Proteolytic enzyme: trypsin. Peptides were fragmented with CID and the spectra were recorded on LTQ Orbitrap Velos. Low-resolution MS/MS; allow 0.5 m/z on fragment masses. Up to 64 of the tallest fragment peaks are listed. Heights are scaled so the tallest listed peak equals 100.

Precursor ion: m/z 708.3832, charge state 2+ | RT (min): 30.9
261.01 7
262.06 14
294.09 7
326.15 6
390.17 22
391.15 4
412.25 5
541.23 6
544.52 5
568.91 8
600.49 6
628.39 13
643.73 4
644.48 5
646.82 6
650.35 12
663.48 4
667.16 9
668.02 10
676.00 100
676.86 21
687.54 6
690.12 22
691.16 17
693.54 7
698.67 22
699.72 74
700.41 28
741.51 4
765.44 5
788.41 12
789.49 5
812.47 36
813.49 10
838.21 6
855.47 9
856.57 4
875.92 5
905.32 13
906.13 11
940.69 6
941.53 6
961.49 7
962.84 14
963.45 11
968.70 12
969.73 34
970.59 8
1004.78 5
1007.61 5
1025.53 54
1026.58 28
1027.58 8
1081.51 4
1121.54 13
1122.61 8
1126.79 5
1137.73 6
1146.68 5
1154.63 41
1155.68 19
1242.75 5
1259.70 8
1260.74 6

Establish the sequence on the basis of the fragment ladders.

A neutral mass of 1414.752 Da follows from the precursor at m/z 708.3832 with charge 2+.

Stepping through the y ions from the C-terminus, beginning from water plus a proton (19.018):
y2 262.06: +243.04 = a gap consistent with D + K/Q, or E + N, or G + W, or R + S
y3 391.15: +129.09 = E
y ion 788.41: +397.26 = a gap of unknown composition
y ion 1146.68: +358.27 = a gap of unknown composition
y ion 1259.70: +113.02 = L/I
What is left from the last y ion to MH+: 156.06 = R

The b-ion series, read from the N-terminus, with a start of 1.007 (one proton):
b ion 412.25: +411.24 = a gap of unknown composition
b ion 628.39: +216.14 = a gap consistent with C + L/I, or D + T, or E + S
b ion 741.51: +113.12 = L/I
b ion 855.47: +113.96 = N
b ion 968.70: +113.23 = L/I
b ion 1025.53: +56.83 = G
b ion 1154.63: +129.10 = E
MH+ less water exceeds the last b ion by 243.12, corresponding to a gap consistent with D + K/Q, or E + N, or G + W, or R + S

Between the cleavages of b 412.25 and y 1146.68, by the precursor mass: 142.16 = maybe A + A

What the steps support is RL[gap 142.16][gap 216.14]LNLGE[gap 243.04]; they leave the rest open. Read L as L or I.

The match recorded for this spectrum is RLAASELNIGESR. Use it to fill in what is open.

AA weighs 142.074, for the gap of 142.16.
SE weighs 216.075, for the gap of 216.14.
SR weighs 243.133, for the gap of 243.04.
Calculated mass 1414.753 Da; observed 1414.752 Da.

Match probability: 0.99
Ions assigned: [(262.06, "y2"), (391.15, "y3"), (788.41, "y7"), (1146.68, "y11"), (1259.70, "y12"), (412.25, "b4"), (628.39, "b6"), (741.51, "b7"), (855.47, "b8"), (968.70, "b9"), (1025.53, "b10"), (1154.63, "b11"), (1007.61, "b10-H2O"), (1137.73, "b11-NH3"), (699.72, "precursor-H2O^2"), (789.49, "y7 M+1"), (856.57, "b8 M+1"), (1026.58, "b10 M+1"), (1155.68, "b11 M+1"), (1260.74, "y12 M+1")]